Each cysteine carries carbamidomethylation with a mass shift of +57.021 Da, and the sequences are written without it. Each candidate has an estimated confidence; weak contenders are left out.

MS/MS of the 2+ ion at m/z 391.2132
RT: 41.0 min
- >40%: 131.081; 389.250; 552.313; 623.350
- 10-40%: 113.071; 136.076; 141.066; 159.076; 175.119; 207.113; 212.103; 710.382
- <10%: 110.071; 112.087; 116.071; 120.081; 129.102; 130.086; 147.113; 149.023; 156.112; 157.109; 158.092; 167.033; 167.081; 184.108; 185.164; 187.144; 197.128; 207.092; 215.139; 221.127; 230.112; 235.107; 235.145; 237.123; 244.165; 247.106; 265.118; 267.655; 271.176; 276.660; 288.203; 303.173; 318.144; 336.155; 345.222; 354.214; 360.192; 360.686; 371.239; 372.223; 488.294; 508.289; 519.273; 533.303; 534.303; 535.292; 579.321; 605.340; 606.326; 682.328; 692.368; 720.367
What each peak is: 175.119 y1 | 288.203 y2 | 389.250 y3 | 552.313 y4 | 276.660 y4++ | 623.350 y5 | 710.382 y6 | 159.076 b2 | 230.112 b3 | 157.109 y1-H2O | 158.092 y1-NH3 | 271.176 y2-NH3 | 371.239 y3-H2O | 372.223 y3-NH3 | 534.303 y4-H2O | 535.292 y4-NH3 | 267.655 y4-H2O++ | 605.340 y5-H2O | 606.326 y5-NH3 | 303.173 y5-H2O++ | 692.368 y6-H2O | 141.066 b2-H2O | 212.103 b3-H2O | 131.081 a2 | 187.144 internal-TL-CO | 197.128 internal-TL-H2O | 207.113 internal-AY-CO | 215.139 internal-TL | 235.107 internal-AY | 237.123 internal-YT-CO | 247.106 internal-YT-H2O | 265.118 internal-YT | 318.144 internal-AYT-H2O | 336.155 internal-AYT | 112.087 immonium R-NH3 | 136.076 immonium Y
Proposed sequence: ASAYTLR (prob. 99%)
Mods: none | Elemental formula: C34H56N10O11 | Monoisotopic mass: 780.4130 Da | Precursor mass error: -1.5 ppm | Order not shown by the fragments: none

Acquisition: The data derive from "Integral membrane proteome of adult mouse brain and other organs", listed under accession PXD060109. Species: Mus musculus. Sample conditions: genotype: wild type; material: spleen; extract: integral membrane fraction (carbonate-extracted); time: adult. The proteins had been digested by trypsin.